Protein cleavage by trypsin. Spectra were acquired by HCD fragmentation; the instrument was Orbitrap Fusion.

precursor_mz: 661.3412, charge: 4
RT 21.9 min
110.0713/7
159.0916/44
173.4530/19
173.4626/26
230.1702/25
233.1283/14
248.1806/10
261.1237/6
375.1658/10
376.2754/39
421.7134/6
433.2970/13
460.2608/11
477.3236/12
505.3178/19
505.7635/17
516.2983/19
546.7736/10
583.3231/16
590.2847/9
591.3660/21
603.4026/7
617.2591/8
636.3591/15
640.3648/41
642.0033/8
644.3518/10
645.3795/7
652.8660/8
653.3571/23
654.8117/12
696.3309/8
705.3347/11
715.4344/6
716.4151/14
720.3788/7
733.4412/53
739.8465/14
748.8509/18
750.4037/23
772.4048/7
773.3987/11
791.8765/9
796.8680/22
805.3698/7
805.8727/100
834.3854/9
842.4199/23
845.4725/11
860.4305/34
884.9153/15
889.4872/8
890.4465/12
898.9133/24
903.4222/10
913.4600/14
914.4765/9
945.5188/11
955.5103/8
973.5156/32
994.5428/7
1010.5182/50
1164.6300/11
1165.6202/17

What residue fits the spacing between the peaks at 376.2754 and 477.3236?
Difference 101.0482, in line with threonine (T) (residue mass 101.0477).

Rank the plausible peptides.
[TMT6plex]-K[TMT6plex]C[Carbamidomethyl]DDDSETSNWIAANTK[TMT6plex]
Probability correct: 0.99

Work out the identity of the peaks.
- immonium W, 159.09
- cleaved tag, 230.17
- y1, 376.28
- y2, 477.32
- b5^2, 546.77
- b6^2, 590.28
- y3, 591.37
- y4-NH3, 645.38
- b7^2, 654.81
- b8-H2O^2, 696.33
- b8^2, 705.33
- y5-H2O, 715.43
- y5-NH3, 716.42
- y5, 733.44
- b9-H2O^2, 739.85
- b9^2, 748.85
- b10-H2O^2, 796.87
- b10^2, 805.87
- b11^2, 898.91

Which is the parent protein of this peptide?
E3 ubiquitin-protein ligase ARIH1 (ARIH1, Q9Y4X5), residues 326 to 342.

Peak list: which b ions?
b5, b6, b7, b8, b9, b10 and b11.